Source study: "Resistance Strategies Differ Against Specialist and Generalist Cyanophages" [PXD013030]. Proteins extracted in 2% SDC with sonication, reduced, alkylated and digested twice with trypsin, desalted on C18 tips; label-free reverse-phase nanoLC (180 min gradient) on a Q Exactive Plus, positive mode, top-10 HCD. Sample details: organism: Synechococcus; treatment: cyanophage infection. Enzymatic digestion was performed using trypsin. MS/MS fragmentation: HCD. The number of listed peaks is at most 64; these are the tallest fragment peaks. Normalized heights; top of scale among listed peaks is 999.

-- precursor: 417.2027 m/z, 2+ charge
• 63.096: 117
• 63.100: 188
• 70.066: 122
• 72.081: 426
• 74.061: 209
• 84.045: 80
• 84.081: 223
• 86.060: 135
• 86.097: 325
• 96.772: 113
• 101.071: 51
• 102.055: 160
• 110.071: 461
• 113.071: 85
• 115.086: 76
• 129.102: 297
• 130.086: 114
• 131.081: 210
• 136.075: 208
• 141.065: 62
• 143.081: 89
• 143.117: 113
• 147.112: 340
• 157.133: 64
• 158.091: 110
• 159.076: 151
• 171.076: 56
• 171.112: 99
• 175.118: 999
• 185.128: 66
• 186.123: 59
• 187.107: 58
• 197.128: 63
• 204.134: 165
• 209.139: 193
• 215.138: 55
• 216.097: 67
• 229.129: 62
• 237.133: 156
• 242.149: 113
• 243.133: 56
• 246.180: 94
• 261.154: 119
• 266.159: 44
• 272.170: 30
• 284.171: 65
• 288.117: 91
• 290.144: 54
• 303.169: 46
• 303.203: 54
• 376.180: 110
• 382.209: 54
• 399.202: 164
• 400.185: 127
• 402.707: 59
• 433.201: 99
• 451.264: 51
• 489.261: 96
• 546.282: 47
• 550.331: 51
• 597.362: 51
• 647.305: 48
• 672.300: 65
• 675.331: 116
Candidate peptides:
#1 TGEIGD(+57.02)GK, probability 0.60
#2 (+57.02)-TGEIGDGK, probability 0.05
The peaks do not settle the modification site.
Annotated peaks (first sequence):
• 63.096: 117 unknown
• 63.100: 188 unknown
• 70.066: 122 unknown
• 72.081: 426 unknown
• 74.061: 209 a1
• 84.045: 80 immonium E-H2O
• 84.081: 223 immonium K-NH3
• 86.060: 135 unknown
• 86.097: 325 immonium L/I
• 96.772: 113 unknown
• 101.071: 51 unknown
• 102.055: 160 immonium E
• 110.071: 461 unknown
• 113.071: 85 unknown
• 115.086: 76 unknown
• 129.102: 297 y1-H2O
• 130.086: 114 y1-NH3
• 131.081: 210 a2
• 136.075: 208 unknown
• 141.065: 62 b2-H2O
• 143.081: 89 unknown
• 143.117: 113 unknown
• 147.112: 340 y1
• 157.133: 64 unknown
• 158.091: 110 unknown
• 159.076: 151 b2
• 171.076: 56 unknown
• 171.112: 99 unknown
• 175.118: 999 unknown
• 185.128: 66 unknown
• 186.123: 59 y2-H2O
• 187.107: 58 y2-NH3
• 197.128: 63 unknown
• 204.134: 165 y2
• 209.139: 193 unknown
• 215.138: 55 unknown
• 216.097: 67 unknown
• 229.129: 62 unknown
• 237.133: 156 unknown
• 242.149: 113 unknown
• 243.133: 56 unknown
• 246.180: 94 unknown
• 261.154: 119 unknown
• 266.159: 44 unknown
• 272.170: 30 unknown
• 284.171: 65 unknown
• 288.117: 91 b3
• 290.144: 54 unknown
• 303.169: 46 unknown
• 303.203: 54 unknown
• 376.180: 110 y3
• 382.209: 54 unknown
• 399.202: 164 unknown
• 400.185: 127 unknown
• 402.707: 59 unknown
• 433.201: 99 y4
• 451.264: 51 unknown
• 489.261: 96 unknown
• 546.282: 47 y5
• 550.331: 51 unknown
• 597.362: 51 unknown
• 647.305: 48 unknown
• 672.300: 65 unknown
• 675.331: 116 y6